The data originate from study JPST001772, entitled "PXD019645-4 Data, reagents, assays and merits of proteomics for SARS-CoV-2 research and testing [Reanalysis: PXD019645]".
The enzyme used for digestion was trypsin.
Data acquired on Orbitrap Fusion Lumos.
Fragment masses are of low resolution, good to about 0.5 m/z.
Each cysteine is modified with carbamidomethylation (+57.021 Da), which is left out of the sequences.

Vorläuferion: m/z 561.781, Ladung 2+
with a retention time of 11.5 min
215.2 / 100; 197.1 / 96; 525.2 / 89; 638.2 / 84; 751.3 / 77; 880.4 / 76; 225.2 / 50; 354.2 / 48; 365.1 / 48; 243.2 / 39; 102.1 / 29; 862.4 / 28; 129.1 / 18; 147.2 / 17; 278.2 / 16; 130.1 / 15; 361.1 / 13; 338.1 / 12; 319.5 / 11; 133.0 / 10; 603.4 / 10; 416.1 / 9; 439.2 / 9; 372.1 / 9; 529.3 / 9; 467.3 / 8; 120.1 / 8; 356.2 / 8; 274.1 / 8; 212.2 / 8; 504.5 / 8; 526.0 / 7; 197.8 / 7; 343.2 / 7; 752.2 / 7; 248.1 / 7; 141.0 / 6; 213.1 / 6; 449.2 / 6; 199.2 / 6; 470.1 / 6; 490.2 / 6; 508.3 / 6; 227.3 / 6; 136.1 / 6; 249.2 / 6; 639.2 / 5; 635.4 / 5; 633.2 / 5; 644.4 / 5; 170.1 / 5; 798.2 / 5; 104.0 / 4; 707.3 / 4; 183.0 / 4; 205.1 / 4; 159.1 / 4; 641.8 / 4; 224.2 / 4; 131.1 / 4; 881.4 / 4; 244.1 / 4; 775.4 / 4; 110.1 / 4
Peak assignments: a1 = 102.1 | imm M = 104.0 | y1-H2O = 129.1 | y1 = 147.2 | a2 = 215.2 | b2-H2O = 225.2 | b2 = 243.2 | y2 = 278.2 | y5++ = 319.5 | b3-H2O = 354.2 | y3 = 365.1 | b3 = 372.1 | b4-H2O = 467.3 | y4 = 525.2 | y4 M+1 = 526.0 | y5 = 638.2 | y5 M+1 = 639.2 | y6 = 751.3 | y6 M+1 = 752.2 | y7-H2O = 862.4 | y7 = 880.4 | y7 M+1 = 881.4
Proposed peptide: ELELLCSMK - 99%
Formula: C47H83N11O16S2
Theoretical neutral mass: 1121.5461 Da
Intensity explained: 68%
Bonds covered: 7 of 8
Precursor neutral mass: 1121.547 Da
Residues whose order the peaks leave open: E1-L2